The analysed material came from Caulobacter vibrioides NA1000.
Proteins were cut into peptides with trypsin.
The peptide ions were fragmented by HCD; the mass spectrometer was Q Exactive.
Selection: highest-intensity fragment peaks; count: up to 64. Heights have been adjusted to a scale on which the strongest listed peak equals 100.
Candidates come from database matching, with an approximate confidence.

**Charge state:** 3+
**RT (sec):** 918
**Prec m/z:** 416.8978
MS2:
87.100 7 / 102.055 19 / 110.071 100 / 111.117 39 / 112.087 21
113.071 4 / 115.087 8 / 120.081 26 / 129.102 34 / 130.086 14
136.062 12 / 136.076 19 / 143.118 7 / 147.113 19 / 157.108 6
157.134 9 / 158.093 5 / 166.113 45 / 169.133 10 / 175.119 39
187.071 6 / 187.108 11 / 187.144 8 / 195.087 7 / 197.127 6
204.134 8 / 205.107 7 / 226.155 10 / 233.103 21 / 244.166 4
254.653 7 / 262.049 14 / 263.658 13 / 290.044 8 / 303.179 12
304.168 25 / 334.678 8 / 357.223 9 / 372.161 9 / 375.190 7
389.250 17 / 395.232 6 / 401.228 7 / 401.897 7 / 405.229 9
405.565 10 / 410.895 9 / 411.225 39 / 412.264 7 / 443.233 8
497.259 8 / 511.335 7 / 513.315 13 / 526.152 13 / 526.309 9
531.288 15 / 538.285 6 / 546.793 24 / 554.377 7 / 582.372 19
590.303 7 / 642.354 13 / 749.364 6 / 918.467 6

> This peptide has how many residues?
Length: 10 residues.

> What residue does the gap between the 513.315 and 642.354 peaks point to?
For a gap of 129.039, the match is glutamate (E), with residue mass 129.043.

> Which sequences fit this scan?
RVTVGEFERR
Probability: 0.99
Not ruled out: n/a

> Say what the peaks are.
175.12 -> y1 | 166.11 -> y2++ | 304.17 -> y4++ | 497.26 -> y8++ | 546.79 -> y9++ | 357.22 -> b3 | 513.32 -> b5 | 642.35 -> b6 | 918.47 -> b8 | 157.11 -> y1-H2O | 158.09 -> y1-NH3 | 443.23 -> y3-NH3 | 590.30 -> y4-NH3 | 538.29 -> y9-NH3++ | 120.08 -> b2-NH3++ | 410.90 -> prec-H2O+++ | 411.23 -> prec-NH3+++ | 102.06 -> imm E | 112.09 -> imm R-NH3

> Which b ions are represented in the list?
b3, b5, b6 and b8.

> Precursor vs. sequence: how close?
m/z (calc) = 416.8984; error = -1.5 ppm.

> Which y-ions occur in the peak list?
y1, y2, y4, y8 and y9.